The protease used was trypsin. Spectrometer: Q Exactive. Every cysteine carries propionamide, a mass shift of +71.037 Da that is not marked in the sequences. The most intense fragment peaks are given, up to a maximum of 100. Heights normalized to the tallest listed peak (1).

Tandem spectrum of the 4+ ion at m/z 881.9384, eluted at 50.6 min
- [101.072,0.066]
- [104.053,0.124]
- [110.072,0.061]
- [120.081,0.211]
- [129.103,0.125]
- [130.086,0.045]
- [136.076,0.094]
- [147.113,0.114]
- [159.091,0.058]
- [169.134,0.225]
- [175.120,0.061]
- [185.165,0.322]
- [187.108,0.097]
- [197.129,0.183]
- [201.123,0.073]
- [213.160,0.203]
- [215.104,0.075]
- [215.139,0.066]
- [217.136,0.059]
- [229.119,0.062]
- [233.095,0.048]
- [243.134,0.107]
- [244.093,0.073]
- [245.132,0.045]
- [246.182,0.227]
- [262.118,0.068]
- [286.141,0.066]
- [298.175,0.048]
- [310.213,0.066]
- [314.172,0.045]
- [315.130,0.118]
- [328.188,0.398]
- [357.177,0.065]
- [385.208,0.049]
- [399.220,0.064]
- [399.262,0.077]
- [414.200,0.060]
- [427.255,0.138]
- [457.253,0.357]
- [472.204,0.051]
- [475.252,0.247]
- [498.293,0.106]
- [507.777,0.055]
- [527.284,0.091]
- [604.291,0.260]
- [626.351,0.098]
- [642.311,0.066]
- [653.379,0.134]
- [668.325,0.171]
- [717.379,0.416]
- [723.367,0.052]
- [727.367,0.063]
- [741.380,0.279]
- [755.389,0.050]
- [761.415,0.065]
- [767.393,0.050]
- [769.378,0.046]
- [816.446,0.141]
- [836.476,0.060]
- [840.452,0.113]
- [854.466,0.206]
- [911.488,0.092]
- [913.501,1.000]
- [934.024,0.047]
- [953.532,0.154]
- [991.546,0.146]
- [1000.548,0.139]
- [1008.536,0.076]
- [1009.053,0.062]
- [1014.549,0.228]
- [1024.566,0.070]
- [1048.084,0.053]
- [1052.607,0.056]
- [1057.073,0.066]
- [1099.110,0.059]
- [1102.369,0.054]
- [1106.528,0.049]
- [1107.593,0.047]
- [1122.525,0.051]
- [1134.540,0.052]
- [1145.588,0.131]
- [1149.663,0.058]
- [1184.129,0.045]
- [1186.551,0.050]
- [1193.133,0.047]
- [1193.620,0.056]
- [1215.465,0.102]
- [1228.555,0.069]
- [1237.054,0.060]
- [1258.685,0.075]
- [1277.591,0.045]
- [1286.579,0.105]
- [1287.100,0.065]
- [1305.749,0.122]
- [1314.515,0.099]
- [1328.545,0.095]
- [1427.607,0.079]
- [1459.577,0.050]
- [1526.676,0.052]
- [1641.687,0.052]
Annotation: 147.11 [y1], 246.18 [y2], 475.25 [y5], 604.29 [y6], 717.38 [y7], 816.45 [y8], 913.50 [y9], 457.25 [y9^2+], 1014.55 [y10], 507.78 [y10^2+], 1145.59 [y11], 1258.69 [y12], 1186.55 [y22^2+], 213.16 [b2], 328.19 [b3], 427.26 [b4], 498.29 [b5], 626.35 [b6], 741.38 [b7], 854.47 [b8], 953.53 [b9], 1052.61 [b10], 129.10 [y1-18], 130.09 [y1-17], 1228.56 [y23-17^2+], 1277.59 [y24-18^2+], 723.37 [b7-18], 185.17 [a2], 399.26 [a4], 169.13 [PV-28 internal], 187.11 [VD-28 internal], 197.13 [PV internal], 201.12 [VT internal], 215.10 [VD internal], 215.14 [IE-28 internal], 217.14 [LM-28 internal], 229.12 [DL internal], 233.10 [MT internal], 243.13 [IE internal], 244.09 [QD internal], 245.13 [LM internal], 286.14 [DVA internal], 298.18 [TPV internal], 310.21 [PVI internal], 314.17 [VDV internal], 315.13 [AQD internal], 357.18 [QDL internal], 385.21 [VDVA internal], 414.20 [DVAQ internal], 101.07 [imm Q], 104.05 [imm M], 110.07 [imm H]
Best candidate: LVDVAQDLVVTEDDCGTHDGILMTPVIEGGDVK (0.99)
Formula: C150H246N38O55S2; Calculated monoisotopic mass: 3523.7062 Da; Precursor error: +5.2 ppm; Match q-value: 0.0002; Neutral mass: 3523.724 Da; Order not fixed by the main ion series: L1-V2, E12-I21, G29-D31